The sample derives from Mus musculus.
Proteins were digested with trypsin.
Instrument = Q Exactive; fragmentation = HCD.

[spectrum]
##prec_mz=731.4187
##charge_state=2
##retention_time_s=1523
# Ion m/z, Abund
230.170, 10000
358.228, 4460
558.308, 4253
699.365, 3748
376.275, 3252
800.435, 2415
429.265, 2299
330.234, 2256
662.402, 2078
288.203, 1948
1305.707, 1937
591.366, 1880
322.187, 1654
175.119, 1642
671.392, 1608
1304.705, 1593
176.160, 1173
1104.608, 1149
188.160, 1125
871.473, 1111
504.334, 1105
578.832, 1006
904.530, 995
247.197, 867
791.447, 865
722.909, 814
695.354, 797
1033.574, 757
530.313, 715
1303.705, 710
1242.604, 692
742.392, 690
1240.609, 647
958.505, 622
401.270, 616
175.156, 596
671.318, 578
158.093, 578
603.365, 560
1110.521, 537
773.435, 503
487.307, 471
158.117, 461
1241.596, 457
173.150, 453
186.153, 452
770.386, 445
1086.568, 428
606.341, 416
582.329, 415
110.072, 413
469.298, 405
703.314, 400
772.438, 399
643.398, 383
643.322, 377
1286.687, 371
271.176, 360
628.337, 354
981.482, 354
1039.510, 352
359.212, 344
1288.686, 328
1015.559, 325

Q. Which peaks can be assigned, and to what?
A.
mz,ion
230.170,intact tag
330.234,a1
358.228,b1
376.275,y1
401.270,a2
429.265,b2
487.307,y2-NH3
504.334,y2
530.313,a3
558.308,b3
591.366,y3
643.398,a4
662.402,y4
671.392,b4
722.909,parent-NH3^2
772.438,a5
773.435,y5-H2O
791.447,y5
800.435,b5
871.473,b6
904.530,y6
958.505,b7
1015.559,y7-H2O
1033.574,y7
1086.568,b8
1104.608,y8

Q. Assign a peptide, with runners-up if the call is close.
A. [+229.1629]-QAELEASQK[+229.1629] 0.99